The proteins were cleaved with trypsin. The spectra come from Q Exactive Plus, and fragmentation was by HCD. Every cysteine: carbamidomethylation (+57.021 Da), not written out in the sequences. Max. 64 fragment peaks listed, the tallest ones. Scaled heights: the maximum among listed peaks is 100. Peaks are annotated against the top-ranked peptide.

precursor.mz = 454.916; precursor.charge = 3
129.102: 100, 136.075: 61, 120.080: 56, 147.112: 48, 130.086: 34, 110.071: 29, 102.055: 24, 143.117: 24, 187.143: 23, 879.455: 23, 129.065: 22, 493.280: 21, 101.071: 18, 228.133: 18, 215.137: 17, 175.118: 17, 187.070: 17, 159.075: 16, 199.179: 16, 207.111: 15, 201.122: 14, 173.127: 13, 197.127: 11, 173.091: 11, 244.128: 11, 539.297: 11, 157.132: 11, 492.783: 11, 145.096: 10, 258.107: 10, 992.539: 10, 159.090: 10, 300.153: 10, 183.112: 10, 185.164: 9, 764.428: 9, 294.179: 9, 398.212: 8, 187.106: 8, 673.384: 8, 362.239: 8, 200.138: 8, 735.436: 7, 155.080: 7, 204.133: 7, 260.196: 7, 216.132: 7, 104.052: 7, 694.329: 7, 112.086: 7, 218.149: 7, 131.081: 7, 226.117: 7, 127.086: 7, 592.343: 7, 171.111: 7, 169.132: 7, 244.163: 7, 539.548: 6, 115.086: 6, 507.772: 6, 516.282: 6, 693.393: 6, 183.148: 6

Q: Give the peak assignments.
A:
147.11 y1 +K
362.24 y3 +SK
493.28 y4 +M
592.34 y5 +V
693.39 y6 +T
764.43 y7 +A
879.46 y8 +D
992.54 y9 +I
129.07 b2 +AG
258.11 b3 +E
129.10 y1-18
130.09 y1-17
101.07 a2
300.15 int. GEI
102.06 Imm-E
104.05 Imm-M

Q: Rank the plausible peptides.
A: AGEIIDATVMSKK (confidence 99%)

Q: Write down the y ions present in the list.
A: y1, y3, y4, y5, y6, y7, y8 and y9.

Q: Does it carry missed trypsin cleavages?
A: 1, located after K12.

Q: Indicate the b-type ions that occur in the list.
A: b2 and b3.

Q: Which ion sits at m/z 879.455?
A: m/z 879.455: y8, the last 8 residues (DATVMSKK), charge 1+.